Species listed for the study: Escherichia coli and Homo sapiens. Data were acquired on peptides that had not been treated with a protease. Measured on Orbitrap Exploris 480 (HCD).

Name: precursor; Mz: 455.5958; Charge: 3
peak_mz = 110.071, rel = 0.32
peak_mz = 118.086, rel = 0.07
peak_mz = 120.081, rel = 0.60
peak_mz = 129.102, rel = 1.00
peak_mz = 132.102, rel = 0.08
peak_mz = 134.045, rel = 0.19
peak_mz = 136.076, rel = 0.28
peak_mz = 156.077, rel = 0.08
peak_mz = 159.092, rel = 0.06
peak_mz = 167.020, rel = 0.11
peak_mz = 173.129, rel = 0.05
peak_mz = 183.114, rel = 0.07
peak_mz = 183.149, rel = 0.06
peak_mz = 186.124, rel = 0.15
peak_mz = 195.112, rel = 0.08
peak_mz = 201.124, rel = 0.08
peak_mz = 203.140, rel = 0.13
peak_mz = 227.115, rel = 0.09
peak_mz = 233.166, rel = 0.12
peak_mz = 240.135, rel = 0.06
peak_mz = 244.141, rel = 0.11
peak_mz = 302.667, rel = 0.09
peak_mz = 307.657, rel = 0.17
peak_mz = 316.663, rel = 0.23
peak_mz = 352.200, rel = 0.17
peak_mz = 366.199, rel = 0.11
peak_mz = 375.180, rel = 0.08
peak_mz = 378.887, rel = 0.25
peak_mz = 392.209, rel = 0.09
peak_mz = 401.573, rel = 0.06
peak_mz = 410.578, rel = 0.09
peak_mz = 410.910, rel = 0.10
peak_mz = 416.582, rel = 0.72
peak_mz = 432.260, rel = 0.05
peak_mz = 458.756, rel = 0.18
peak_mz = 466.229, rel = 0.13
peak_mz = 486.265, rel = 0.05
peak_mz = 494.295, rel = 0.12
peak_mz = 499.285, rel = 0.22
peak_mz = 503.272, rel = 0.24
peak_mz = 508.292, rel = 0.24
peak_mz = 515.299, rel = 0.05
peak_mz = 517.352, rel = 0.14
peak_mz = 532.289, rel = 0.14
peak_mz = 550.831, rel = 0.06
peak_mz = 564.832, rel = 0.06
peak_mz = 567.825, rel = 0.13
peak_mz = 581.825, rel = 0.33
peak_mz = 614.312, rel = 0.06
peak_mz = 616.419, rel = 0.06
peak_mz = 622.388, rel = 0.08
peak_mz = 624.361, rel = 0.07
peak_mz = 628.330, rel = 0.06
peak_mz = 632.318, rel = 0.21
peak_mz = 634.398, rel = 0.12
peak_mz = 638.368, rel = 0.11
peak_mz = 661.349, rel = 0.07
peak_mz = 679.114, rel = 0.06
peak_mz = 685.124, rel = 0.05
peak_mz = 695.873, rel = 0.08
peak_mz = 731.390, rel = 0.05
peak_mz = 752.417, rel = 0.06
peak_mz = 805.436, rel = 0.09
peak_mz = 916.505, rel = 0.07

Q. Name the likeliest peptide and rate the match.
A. SRMKEVGKVFLA
How sure: 99%

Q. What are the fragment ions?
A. 120.081 = Imm-F | 203.140 = y(2) | 227.115 = b(2)-NH3 | 244.141 = b(2) | 307.657 = b(5)-H2O^2 | 316.663 = b(5)^2 | 366.199 = b(6)^2 | 375.180 = b(3) | 432.260 = internal GKVF | 458.756 = b(8)^2 | 499.285 = b(9)-H2O^2 | 503.272 = b(4) | 508.292 = b(9)^2 | 581.825 = b(10)^2 | 614.312 = b(5)-H2O | 632.318 = b(5) | 634.398 = y(6) | 638.368 = b(11)^2 | 731.390 = b(6) | 916.505 = b(8)